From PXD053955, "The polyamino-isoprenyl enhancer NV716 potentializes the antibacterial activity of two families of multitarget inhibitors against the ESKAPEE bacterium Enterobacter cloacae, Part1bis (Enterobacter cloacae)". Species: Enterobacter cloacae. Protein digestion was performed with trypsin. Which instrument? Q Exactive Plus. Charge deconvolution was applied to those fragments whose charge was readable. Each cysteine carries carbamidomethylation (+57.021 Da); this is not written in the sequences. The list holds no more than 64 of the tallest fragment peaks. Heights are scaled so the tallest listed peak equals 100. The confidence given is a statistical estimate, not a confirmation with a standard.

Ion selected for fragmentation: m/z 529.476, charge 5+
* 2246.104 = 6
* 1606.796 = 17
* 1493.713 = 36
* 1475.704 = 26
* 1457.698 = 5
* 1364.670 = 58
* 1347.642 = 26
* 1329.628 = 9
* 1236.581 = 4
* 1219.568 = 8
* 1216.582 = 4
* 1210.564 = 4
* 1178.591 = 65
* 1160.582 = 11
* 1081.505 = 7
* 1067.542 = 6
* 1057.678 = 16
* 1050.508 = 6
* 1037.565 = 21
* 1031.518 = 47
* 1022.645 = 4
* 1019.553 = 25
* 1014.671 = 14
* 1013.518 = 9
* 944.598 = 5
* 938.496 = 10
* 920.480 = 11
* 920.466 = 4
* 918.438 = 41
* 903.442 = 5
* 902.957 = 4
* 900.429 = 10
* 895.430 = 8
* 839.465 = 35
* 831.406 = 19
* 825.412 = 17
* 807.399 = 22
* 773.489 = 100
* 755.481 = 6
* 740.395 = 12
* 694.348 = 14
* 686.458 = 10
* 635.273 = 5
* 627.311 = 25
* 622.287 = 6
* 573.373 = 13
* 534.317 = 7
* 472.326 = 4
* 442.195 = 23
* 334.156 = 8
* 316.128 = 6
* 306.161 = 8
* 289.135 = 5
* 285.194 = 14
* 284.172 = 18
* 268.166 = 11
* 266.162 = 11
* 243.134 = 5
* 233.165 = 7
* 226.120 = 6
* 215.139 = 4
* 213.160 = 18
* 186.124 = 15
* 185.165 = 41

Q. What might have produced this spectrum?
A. {"VLGKPQTDPTLEWFLSHCHIHK": "confident"}

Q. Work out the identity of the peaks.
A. a_2 at 185.165, internal GK at 186.124, b_2 at 213.160, internal TL at 215.139, internal PQ at 226.120, internal LE at 243.134, y_2-H2O at 266.162, y_2 at 284.172, internal WF-CO at 306.161, internal EW at 316.128, internal WF at 334.156, internal PQTD at 442.195, y_4 at 534.317, internal PTLEW at 627.311, y_5 at 694.348, y_6 at 831.406, b_8 at 839.465, y_7-H2O at 900.429, y_14 2+ at 902.957, y_7 at 918.438, y_8-H2O at 1013.518, b_10-H2O at 1019.553, y_8 at 1031.518, b_10 at 1037.565, y_9-H2O at 1160.582, y_9 at 1178.591, y_10-NH3 at 1347.642, y_10 at 1364.670, y_11-H2O at 1475.704, y_11 at 1493.713, y_12 at 1606.796, y_18 at 2246.104

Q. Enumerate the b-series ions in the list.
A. b2, b8 and b10.

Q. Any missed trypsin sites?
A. None were missed.